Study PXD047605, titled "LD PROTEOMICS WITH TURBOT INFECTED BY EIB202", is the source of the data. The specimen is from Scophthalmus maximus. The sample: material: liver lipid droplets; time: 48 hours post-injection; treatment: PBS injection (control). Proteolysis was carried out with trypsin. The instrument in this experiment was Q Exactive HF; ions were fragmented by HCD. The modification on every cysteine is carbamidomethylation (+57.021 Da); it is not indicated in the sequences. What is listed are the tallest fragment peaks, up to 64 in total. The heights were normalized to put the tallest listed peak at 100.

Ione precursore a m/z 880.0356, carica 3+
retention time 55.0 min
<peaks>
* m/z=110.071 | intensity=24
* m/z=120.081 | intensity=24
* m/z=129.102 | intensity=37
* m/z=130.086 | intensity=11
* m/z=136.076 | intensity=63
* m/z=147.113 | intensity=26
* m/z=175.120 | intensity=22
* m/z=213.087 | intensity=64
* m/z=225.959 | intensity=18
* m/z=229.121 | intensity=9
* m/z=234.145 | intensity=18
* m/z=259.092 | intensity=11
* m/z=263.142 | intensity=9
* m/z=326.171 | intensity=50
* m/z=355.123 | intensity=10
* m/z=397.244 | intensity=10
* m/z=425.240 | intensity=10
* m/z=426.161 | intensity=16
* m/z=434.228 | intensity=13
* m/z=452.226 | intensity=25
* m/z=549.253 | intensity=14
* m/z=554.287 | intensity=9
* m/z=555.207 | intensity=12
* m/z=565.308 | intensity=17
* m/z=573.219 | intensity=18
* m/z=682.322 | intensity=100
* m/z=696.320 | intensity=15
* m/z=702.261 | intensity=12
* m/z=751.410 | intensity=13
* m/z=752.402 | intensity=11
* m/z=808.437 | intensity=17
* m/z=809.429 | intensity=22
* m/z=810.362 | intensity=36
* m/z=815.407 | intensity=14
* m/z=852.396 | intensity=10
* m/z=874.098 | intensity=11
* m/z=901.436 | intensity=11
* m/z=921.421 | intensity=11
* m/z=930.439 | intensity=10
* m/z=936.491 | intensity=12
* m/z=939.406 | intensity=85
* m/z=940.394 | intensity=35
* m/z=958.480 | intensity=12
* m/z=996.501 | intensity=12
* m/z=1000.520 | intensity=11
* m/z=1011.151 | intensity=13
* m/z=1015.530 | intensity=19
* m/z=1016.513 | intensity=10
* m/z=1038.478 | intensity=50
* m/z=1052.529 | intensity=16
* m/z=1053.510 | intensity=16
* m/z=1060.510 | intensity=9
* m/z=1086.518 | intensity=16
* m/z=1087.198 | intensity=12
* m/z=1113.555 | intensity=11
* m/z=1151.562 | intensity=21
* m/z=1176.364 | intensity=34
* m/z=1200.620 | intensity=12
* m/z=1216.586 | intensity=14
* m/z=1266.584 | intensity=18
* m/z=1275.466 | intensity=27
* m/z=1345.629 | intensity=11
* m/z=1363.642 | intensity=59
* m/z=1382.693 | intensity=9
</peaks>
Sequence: EENAEEEDDDVPDLVENFDEASK, 0.99
Modified residues: none | Molecular formula: C108H160N26O51 | Bonds covered: 15 of 22 | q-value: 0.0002 | Precursor neutral mass: 2637.085 Da | Residues the ladder does not order: N3-E5, E7-D10, E20-A21
Matched peaks:
| m/z | ion |
|---|---|
| 682.322 | y12(2+) |
| 939.406 | y8 |
| 213.087 | int. PD |
| 1363.642 | y12 |
| 1038.478 | y9 |
| 326.171 | int. PDL |
| 129.102 | y1-18 |
| 810.362 | y7 |
| 1176.364 | b10 |
| 1275.466 | b11 |
| 147.113 | y1 |
| 120.081 | imm(F) |
| 1151.562 | y10 |
| 1266.584 | y11 |
| 573.219 | b5 |
| 234.145 | y2 |
| 426.161 | b4-18 |
| 696.320 | y6 |
| 549.253 | y5 |
| 434.228 | y4 |
| 555.207 | b5-18 |
| 702.261 | b6 |
| 130.086 | y1-17 |
| 259.092 | b2 |
| 1345.629 | y12-18 |
| 355.123 | b3-18 |
| 425.240 | int. VPDL |
| 554.287 | int. PDLVE |
Looks chimeric with: KPPTFGDASIIASEM(ox)INCGYEYDQGSVIYNR (4+, m/z 878.66): y1 175.120, y3 452.226, y4 565.308, y6 751.410, y7 808.437, y8 936.491